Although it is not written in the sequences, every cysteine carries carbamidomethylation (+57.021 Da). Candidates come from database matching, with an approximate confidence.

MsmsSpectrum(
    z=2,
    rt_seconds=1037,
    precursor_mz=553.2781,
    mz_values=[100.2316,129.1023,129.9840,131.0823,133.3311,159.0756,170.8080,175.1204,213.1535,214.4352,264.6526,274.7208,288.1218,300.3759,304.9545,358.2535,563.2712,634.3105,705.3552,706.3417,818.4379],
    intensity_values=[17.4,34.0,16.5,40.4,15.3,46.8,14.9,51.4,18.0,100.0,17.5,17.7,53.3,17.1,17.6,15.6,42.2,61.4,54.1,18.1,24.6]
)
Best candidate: SAELAAATTDR
Chance of being right: 99%
Chemical formula: C44H76N14O19
Calculated mass: 1104.5411 Da
Matched intensity: 54%
Cleavages seen: 6 of 10
Source protein: HTH-type transcriptional repressor Rv1474c (Rv1474c, O53165)
Location: 120-130
Precursor neutral mass: 1104.542 Da
Interpreted peaks: y1 (175.1204), y5 (563.2712), y6 (634.3105), y7 (705.3552), y8 (818.4379), b2 (159.0756), b3 (288.1218), a2 (131.0823)

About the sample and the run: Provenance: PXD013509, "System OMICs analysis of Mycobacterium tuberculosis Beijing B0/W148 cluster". Species: Mycobacterium tuberculosis. Cells grown statically in Middlebrook 7H9 with OADC, bead-beating lysis, SDS/DTT, 1D SDS-PAGE, in-gel trypsin digestion (fractionated or total load), C18 cleanup; nano-LC C18 with Q Exactive HF, data-dependent top-25 HCD. Recorded for this sample: material: cells; medium: Middlebrook 7H9 with OADC; extract: whole-cell lysate, in-gel trypsin digest. The peptides come from proteins digested with trypsin.